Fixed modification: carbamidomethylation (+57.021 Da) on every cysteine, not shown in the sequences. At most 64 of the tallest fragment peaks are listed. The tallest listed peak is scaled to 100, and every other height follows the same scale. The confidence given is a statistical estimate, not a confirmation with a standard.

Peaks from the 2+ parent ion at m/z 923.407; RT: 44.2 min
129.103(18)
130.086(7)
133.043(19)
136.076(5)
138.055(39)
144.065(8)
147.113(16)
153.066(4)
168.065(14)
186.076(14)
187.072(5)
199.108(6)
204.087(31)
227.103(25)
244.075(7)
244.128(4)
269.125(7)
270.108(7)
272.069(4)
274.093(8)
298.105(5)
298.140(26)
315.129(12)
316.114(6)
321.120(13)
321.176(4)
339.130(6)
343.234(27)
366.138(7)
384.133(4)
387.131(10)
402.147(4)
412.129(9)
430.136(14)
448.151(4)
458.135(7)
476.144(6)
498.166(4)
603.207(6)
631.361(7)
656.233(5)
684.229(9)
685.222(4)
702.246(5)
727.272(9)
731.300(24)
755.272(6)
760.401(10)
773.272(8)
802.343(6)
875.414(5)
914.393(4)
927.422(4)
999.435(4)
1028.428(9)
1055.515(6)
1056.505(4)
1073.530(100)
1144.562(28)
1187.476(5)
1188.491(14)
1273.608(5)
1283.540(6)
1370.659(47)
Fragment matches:
mz,ion
147.113,y1+ +K
343.234,y3+ +PV
631.361,y5+ +CK
760.401,y6+ +E
1073.530,y9+ +PTD
1144.562,y10+ +A
1273.608,y11+ +E
1370.659,y12+ +P
187.072,b2+ +EG
316.114,b3+ +T(fo)
476.144,b4+ +C
702.246,b6+ +PE
773.272,b7+ +A
129.103,y1-H2O+
130.086,y1-NH3+
1055.515,y9-H2O+
1056.505,y9-NH3+
298.105,b3-H2O+
458.135,b4-H2O+
684.229,b6-H2O+
755.272,b7-H2O+
448.151,a4+
914.393,prec-H2O++
199.108,int. PT
227.103,int. PE
298.140,int. PEA
387.131,int. T(fo)CP
603.207,int. PTDEC
731.300,int. PTDECK
133.043,immonium C(cam)
Best match: EGT(fo)CPEAPTDECKPVK (leaning); alternatively (fo)-EGTCPEAPTDECKPVK (doubtful)
The peaks do not settle the modification site.
From protein: Serotransferrin (TF, P02787); Location: 347-362

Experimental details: The origin of the sample is Homo sapiens. The sample: material: wound fluid; clinical group: fingertip amputation wound; treatment: silicone finger cap. The digestion used trypsin. The data come from Q Exactive HF.